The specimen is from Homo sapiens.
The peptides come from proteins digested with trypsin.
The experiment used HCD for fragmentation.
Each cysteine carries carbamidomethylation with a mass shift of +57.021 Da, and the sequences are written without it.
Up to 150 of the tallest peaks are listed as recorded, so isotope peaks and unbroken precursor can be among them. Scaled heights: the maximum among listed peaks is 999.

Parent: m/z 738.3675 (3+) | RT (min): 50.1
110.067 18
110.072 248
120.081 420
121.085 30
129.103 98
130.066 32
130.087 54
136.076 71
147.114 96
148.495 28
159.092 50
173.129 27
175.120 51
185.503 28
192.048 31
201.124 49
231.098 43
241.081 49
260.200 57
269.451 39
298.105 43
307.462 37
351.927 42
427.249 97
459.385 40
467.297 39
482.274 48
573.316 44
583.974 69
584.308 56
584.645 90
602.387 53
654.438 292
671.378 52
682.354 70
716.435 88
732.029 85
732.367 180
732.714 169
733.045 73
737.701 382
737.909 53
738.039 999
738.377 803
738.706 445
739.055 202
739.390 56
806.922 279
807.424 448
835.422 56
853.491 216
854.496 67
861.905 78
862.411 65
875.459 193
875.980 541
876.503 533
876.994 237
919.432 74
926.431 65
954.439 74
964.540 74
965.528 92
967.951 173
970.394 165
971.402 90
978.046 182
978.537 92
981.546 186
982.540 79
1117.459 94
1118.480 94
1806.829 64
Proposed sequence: FSEVHGAENFIQHNLQTLK selected as M+1 85%
Mods: none
Elemental formula: C99H150N28O30
Protein: Lysophosphatidic acid receptor 6 (LPAR6, P43657)
Location: 316-334
Taxon: Homo sapiens
Order not fixed by the main ion series: F1-V4, G6-F10, L15-Q16
Peak identities: immonium H 110.072, immonium F 120.081, immonium F M+1 121.085, y1-H2O 129.103, y1-NH3 130.087, y1 147.114, y2 260.200, y7^2 427.249, y8-H2O^2 482.274, y5 602.387, y6 716.435, p-H2O^3 732.029, p-NH3^3 732.367, p^3 738.039, p^3 M+1 738.377, p^3 M+2 738.706, y14^2 806.922, y14^2 M+1 807.424, y7 853.491, y7 M+1 854.496, y15^2 875.459, b16^2 926.431, y8-NH3 964.540, b17-H2O^2 967.951, y8 981.546, b10 1118.480